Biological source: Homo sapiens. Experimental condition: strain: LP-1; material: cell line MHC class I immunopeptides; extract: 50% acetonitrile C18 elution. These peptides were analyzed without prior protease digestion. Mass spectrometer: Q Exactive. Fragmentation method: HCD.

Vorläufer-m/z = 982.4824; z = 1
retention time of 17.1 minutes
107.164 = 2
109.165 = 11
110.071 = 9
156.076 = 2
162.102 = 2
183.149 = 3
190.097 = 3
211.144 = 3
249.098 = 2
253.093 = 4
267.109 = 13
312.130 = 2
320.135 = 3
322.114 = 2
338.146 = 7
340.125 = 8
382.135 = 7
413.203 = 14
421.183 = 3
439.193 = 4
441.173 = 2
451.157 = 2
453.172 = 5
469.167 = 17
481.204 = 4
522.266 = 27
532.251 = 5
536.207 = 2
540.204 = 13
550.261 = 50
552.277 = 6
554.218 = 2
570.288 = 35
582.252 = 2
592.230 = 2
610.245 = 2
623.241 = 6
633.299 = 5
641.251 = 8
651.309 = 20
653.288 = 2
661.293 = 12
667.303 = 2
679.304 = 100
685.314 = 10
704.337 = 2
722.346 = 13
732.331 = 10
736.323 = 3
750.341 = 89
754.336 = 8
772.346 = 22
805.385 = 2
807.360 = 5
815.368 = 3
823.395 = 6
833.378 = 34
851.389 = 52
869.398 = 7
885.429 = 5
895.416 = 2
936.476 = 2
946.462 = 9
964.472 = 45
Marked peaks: 570.288: y5+ | 685.314: y6+ | 772.346: y7+ | 885.429: y8+ | 211.144: b2+ | 413.203: b4+ | 550.261: b5+ | 679.304: b6+ | 750.341: b7+ | 851.389: b8+ | 552.277: y5-H2O+ | 667.303: y6-H2O+ | 754.336: y7-H2O+ | 532.251: b5-H2O+ | 661.293: b6-H2O+ | 732.331: b7-H2O+ | 833.378: b8-H2O+ | 183.149: a2+ | 522.266: a5+ | 651.309: a6+ | 722.346: a7+ | 823.395: a8+ | 964.472: precursor-H2O+ | 249.098: HE-H2O internal | 253.093: DH internal | 267.109: HE internal | 320.135: HEA-H2O internal | 322.114: SDH-H2O internal | 338.146: HEA internal | 340.125: SDH internal | 382.135: DHE internal | 439.193: HEAT internal | 453.172: DHEA internal | 469.167: SDHE internal | 110.071: immonium H
Putative IDs:
* PISDHEATL (0.50)
* PLSDHEATL (0.50)
Precursor neutral mass: 981.475 Da